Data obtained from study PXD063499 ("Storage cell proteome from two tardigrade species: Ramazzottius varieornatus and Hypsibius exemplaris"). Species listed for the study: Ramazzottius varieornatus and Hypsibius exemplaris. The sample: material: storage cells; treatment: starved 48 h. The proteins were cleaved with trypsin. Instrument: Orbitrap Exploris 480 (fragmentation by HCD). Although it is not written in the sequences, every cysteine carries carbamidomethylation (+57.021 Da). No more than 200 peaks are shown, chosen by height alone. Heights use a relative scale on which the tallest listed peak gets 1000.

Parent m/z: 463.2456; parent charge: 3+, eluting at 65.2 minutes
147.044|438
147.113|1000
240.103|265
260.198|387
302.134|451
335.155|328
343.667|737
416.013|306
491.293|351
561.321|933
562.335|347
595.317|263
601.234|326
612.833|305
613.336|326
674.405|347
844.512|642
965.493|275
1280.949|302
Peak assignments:
m/z 147.11: y1
m/z 260.20: y2
m/z 561.32: y5
m/z 674.41: y6
m/z 844.51: y8
m/z 491.29: y9²⁺
m/z 612.83: y11²⁺
m/z 601.23: b5
m/z 302.13: int. SDV
m/z 613.34: y11²⁺ 13C
Candidate peptides:
1. YNEHGIISDVIK: near certain, 99%
Modified residues: none | Chemical formula: C62H98N16O20 | Calculated mass: 1386.7143 Da | Precursor error: +0.5 ppm | Backbone bonds with an ion: 8 of 11 | Source protein: Phosphatidylethanolamine-binding protein-like protein F40A3.3 (BV898_00547, A0A1W0XE24) | Residues: 6-17 | Measured neutral mass: 1386.715 Da | Order not fixed by the main ion series: N2-E3, S8-V10